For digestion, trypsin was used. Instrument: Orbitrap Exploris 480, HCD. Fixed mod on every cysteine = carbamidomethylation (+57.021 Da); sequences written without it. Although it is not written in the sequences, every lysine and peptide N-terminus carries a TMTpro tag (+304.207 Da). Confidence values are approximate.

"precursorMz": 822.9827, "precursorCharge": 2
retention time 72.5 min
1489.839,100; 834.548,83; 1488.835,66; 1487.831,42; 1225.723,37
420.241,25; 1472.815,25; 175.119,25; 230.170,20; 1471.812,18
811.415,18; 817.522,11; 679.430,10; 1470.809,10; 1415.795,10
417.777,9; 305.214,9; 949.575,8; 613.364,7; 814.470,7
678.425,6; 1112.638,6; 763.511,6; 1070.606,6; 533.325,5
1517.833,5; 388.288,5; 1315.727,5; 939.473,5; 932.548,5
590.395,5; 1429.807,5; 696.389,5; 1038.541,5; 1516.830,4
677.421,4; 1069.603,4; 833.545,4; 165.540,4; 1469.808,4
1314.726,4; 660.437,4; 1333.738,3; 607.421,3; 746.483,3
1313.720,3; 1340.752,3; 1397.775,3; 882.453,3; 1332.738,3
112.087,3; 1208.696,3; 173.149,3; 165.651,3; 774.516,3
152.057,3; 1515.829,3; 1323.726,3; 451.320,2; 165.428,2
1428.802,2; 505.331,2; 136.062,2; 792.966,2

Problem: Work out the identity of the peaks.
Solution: 175.119: y1 | 607.421: y2 | 763.511: y4 | 834.548: y5 | 417.777: y5²⁺ | 949.575: y6 | 1112.638: y7 | 1225.723: y8 | 613.364: y8²⁺ | 420.241: b1 | 533.325: b2 | 696.389: b3 | 811.415: b4 | 882.453: b5 | 939.473: b6 | 1038.541: b7 | 590.395: y2-NH3 | 746.483: y4-NH3 | 817.522: y5-NH3 | 932.548: y6-NH3 | 1208.696: y8-NH3 | 505.331: a2 | 814.470: prec-NH3²⁺ | 660.437: int AGVK | 112.087: immonium R-NH3 | 305.214: whole tag

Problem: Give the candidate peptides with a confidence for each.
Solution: DLYDAGVKR - very high